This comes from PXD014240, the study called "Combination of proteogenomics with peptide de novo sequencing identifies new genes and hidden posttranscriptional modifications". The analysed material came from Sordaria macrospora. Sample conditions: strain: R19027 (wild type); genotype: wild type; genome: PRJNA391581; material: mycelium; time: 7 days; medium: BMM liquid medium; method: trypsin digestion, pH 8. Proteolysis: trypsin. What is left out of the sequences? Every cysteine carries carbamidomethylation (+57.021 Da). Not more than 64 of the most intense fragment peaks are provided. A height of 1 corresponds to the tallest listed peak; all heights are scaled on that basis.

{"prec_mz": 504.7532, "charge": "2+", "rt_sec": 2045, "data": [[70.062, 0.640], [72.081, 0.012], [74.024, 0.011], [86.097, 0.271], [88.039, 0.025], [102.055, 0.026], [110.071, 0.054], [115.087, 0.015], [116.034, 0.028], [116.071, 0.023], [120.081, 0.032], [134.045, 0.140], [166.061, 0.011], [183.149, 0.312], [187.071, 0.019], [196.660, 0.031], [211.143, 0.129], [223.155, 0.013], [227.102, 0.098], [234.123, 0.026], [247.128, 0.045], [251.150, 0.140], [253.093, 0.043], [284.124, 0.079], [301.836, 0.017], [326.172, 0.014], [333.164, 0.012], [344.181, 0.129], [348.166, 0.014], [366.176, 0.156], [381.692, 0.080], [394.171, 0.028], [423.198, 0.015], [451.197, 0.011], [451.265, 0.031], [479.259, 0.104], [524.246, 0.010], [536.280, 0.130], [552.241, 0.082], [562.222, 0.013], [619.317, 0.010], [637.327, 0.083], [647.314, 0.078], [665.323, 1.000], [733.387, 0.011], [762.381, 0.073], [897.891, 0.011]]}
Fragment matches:
y1 +D: 134.045
y2 +I: 247.128
y3 +P: 344.181
b2 +LH: 251.150
b3 +D: 366.176
b4 +L: 479.259
b5 +G: 536.280
b6 +E: 665.323
b6^2+: 333.164
b7 +P: 762.381
b7^2+: 381.692
y1-H2O: 116.034
y3-H2O: 326.172
b3-H2O: 348.166
b6-H2O: 647.314
a2: 223.155
a4: 451.265
a6: 637.327
int(PI-CO): 183.149
int(GE): 187.071
int(PI): 211.143
int(EP): 227.102
int(HD): 253.093
int(GEP): 284.124
int(HDLG): 423.198
Imm-L/I: 86.097
Imm-D: 88.039
Imm-E: 102.055
Imm-H: 110.071
Top candidate: LHDLGEPID - 0.99
Elemental formula: C44H69N11O16; Precursor mass error: -0.5 ppm; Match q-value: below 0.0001; Source protein: Conidiation-specific protein 6 (SMACR_03185, A0A8S9A3E4); Species: Sordaria macrospora; Neutral mass: 1007.492 Da